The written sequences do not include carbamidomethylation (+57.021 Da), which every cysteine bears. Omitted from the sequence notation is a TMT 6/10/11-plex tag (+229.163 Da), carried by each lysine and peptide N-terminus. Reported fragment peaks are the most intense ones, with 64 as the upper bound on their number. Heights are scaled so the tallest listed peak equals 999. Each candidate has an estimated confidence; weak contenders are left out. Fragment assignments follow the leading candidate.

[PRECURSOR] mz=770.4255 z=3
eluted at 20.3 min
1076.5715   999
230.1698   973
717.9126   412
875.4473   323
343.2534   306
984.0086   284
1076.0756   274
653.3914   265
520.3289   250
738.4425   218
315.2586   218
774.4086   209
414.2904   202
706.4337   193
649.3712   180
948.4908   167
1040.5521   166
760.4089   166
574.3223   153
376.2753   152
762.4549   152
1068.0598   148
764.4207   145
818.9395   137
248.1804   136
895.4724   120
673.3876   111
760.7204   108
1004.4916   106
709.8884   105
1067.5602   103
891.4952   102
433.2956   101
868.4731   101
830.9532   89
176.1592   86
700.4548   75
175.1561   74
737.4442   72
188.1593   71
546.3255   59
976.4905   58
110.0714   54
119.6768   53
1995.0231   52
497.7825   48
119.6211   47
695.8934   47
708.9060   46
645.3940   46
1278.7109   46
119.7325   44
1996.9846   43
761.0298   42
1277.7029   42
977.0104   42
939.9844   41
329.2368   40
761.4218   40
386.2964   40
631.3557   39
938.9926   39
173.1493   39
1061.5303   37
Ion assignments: y1 +K = 376.2753 | y2 +G = 433.2956 | y3 +S = 520.3289 | y4 +E = 649.3712 | y5 +I = 762.4549 | y6 +E = 891.4952 | y8(2+) +GK = 653.3914 | y9(2+) +E = 717.9126 | y11(2+) +SD = 818.9395 | y12(2+) +V = 868.4731 | y13(2+) +C = 948.4908 | y14(2+) +A = 984.0086 | b1 +L = 343.2534 | b2 +A = 414.2904 | b3 +C = 574.3223 | b4 +V = 673.3876 | b6 +SD = 875.4473 | b7 +E = 1004.4916 | b9(2+) +GK = 709.8884 | b10(2+) +E = 774.4086 | b11(2+) +I = 830.9532 | b12(2+) +E = 895.4724 | b13(2+) +S = 938.9926 | y4-H2O = 631.3557 | y9-H2O(2+) = 708.9060 | y13-NH3(2+) = 939.9844 | a1 = 315.2586 | a2 = 386.2964 | a3 = 546.3255 | a4 = 645.3940 | a7 = 976.4905 | precursor-H2O(3+) = 764.4207 | tag ion = 230.1698
Plausible peptides:
#1 LACVSDEGKEIESGK (99%)
Molecular formula: C90[13C]12H172N21[15N]3O33S; Mass error: -0.3 ppm; Intensity explained: 61%; Bond coverage: 12 of 14; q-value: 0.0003; Source protein: DIS3 homolog, exosome endoribonuclease and 3'-5' exoribonuclease (DIS3, A0A8V0X405); Protein positions: 214-228; Species: Gallus gallus; Precursor neutral mass: 2308.255 Da; Order not shown by the fragments: S5-D6, G8-K9

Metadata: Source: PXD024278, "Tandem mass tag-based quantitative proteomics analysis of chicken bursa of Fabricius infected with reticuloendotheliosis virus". Sample organism: Gallus gallus. Recorded for this sample: strain: specific-pathogen-free chicken; material: bursa of Fabricius; fraction: 8. Proteins were digested with trypsin. Mass spectrometer Q Exactive Plus, fragmentation HCD.